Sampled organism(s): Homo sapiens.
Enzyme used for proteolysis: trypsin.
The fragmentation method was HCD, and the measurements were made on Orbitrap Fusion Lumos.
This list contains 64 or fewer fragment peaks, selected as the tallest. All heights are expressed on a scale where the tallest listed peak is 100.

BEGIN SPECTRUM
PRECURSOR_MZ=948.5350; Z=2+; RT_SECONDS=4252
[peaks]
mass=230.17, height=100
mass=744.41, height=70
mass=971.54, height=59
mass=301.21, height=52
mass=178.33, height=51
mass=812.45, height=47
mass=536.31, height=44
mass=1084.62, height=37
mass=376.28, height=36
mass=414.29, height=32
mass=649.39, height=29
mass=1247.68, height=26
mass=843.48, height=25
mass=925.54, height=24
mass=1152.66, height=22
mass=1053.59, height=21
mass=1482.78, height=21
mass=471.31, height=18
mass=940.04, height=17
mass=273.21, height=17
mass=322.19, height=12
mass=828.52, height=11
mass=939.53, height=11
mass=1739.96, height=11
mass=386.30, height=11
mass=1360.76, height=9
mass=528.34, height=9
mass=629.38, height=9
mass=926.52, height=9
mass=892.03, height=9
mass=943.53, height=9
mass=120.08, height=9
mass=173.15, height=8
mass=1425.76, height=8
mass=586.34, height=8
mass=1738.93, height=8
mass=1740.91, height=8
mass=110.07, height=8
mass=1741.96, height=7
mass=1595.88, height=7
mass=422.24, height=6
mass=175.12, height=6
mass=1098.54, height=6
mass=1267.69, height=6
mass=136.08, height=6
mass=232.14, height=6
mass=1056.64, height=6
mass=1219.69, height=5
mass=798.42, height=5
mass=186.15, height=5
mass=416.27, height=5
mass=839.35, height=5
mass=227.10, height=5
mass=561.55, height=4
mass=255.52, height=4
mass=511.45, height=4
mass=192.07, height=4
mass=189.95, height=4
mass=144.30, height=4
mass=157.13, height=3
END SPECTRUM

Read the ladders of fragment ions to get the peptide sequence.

The 2+ precursor ion, m/z 948.5350, has neutral mass 1895.055 Da.

y ladder as read from the C-terminus, with water plus a proton (19.018) as the base:
y1 376.28: +357.26 = K(+229.16)
y2 536.31: +160.03 = C(+57.02)
y3 649.39: +113.08 = L/I
y4 812.45: +163.06 = Y
y5 925.54: +113.09 = L/I
y6 1053.59: +128.05 = Q
y7 1152.66: +99.07 = V
y8 1267.69: +115.03 = D
y10 1425.76: +158.07 = a gap (could be A + S, or G + T, in either order)
y11 1482.78: +57.02 = G
End of the y ladder to MH+: 413.28 = a gap (could be A + L/I, after taking off the terminal +229.16, in either order)

With a proton (1.007) as the starting point, the b ladder from the N-terminus reads:
b1 301.21: +300.20 = A with the terminal +229.16
b2 414.29: +113.08 = L/I
b3 471.31: +57.02 = G
b4 528.34: +57.03 = G
b5 629.38: +101.04 = T
b6 744.41: +115.03 = D
b7 843.48: +99.07 = V
b8 971.54: +128.06 = Q
b9 1084.62: +113.08 = L/I
b10 1247.68: +163.06 = Y
b11 1360.76: +113.08 = L/I
The last b ion falls 517.29 short of MH+ minus water, which corresponds to a gap (could be C(+57.02) + K(+229.16), in either order)

Matched to [TMT6plex]-ALGGTDVQIYIC[Carbamidomethyl]K[TMT6plex], 1895.059 Da calc. These steps cannot tell L from I.

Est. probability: 0.99
Fragment annotation: [(136.08, "imm(Y)"), (230.17, "intact tag"), (273.21, "a1"), (301.21, "b1"), (376.28, "y1"), (386.30, "a2"), (414.29, "b2"), (471.31, "b3"), (528.34, "b4"), (536.31, "y2"), (629.38, "b5"), (649.39, "y3"), (744.41, "b6"), (812.45, "y4"), (843.48, "b7"), (925.54, "y5"), (939.53, "prec-H2O²⁺"), (940.04, "prec-H2O²⁺+i"), (971.54, "b8"), (1053.59, "y6"), (1084.62, "b9"), (1152.66, "y7"), (1219.69, "a10"), (1247.68, "b10"), (1267.69, "y8"), (1360.76, "b11"), (1425.76, "y10"), (1482.78, "y11")]